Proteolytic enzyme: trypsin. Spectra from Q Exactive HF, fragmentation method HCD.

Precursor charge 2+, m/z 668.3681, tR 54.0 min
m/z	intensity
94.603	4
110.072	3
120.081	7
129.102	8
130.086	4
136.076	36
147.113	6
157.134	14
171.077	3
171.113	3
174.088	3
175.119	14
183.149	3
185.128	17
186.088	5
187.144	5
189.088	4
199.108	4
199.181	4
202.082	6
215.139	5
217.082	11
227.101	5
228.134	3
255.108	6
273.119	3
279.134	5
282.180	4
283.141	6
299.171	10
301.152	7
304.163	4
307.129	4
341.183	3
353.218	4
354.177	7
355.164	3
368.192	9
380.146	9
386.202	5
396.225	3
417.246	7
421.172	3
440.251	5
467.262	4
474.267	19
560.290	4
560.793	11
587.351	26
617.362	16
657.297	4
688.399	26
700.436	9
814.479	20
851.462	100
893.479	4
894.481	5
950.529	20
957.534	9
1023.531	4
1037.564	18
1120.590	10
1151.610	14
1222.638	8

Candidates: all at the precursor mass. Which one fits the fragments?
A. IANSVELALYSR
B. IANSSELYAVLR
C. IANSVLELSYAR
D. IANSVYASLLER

Answer: D (IANSVYASLLER). Ion matches (b and y): 9 for A, 8 for B, 9 for C and 13 for D.

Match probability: 99%
Peak identities: 136.076 = imm(Y), 157.134 = a2, 174.088 = int(NS-CO), 175.119 = y1, 185.128 = b2, 186.088 = int(AN), 202.082 = int(NS), 255.108 = int(ANS-H2O), 273.119 = int(ANS), 283.141 = int(NSV-H2O), 299.171 = b3, 301.152 = int(NSV), 304.163 = y2, 368.192 = b4-H2O, 386.202 = b4, 417.246 = y3, 467.262 = b5-H2O, 617.362 = y5, 688.399 = y6, 851.462 = y7, 950.529 = y8, 1037.564 = y9, 1151.610 = y10, 1222.638 = y11